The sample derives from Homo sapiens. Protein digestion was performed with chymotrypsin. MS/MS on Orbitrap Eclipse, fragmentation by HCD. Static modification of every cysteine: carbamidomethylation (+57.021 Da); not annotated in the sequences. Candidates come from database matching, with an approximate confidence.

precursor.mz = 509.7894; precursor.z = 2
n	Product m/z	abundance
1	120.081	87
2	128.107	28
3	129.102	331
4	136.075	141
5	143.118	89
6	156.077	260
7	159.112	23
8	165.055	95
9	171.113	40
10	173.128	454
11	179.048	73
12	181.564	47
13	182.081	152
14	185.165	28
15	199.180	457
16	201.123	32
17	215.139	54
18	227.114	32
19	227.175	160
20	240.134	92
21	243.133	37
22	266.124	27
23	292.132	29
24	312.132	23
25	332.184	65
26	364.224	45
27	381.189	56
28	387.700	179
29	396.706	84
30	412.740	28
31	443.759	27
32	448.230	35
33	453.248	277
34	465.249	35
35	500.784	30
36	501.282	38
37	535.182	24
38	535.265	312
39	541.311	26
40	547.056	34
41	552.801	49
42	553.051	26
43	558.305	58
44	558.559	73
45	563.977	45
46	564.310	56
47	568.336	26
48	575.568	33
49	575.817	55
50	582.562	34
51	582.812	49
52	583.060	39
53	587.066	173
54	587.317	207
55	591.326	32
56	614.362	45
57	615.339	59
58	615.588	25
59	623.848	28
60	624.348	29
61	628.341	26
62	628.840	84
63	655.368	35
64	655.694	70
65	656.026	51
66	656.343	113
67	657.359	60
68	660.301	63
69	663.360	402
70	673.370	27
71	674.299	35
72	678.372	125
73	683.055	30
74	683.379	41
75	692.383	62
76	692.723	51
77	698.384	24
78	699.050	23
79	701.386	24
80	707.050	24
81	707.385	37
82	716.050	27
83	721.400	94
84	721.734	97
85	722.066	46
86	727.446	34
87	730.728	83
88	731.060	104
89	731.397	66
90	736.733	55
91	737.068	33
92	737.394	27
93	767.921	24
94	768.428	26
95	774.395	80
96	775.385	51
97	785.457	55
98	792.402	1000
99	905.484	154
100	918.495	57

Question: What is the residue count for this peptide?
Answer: 8 residues in total.

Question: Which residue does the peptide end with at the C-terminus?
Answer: C (cysteine).

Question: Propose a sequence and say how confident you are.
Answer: LLEKSRIC
Assignment confidence: almost certain

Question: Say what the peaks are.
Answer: 179.048 (y(1)) | 292.132 (y(2)) | 448.230 (y(3)) | 535.265 (y(4)) | 663.360 (y(5)) | 332.184 (y(5)²⁺) | 792.402 (y(6)) | 396.706 (y(6)²⁺) | 905.484 (y(7)) | 453.248 (y(7)²⁺) | 227.175 (b(2)) | 727.446 (b(6)) | 364.224 (b(6)²⁺) | 774.395 (y(6)-H2O) | 775.385 (y(6)-NH3) | 387.700 (y(6)-H2O²⁺) | 199.180 (a(2)) | 500.784 (parent-H2O²⁺) | 501.282 (parent-NH3²⁺) | 215.139 (internal LE-CO) | 243.133 (internal LE)

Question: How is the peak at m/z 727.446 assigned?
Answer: The ion observed at m/z 727.446 is b(6). It represents the first 6 residues (LLEKSR), charge 1+.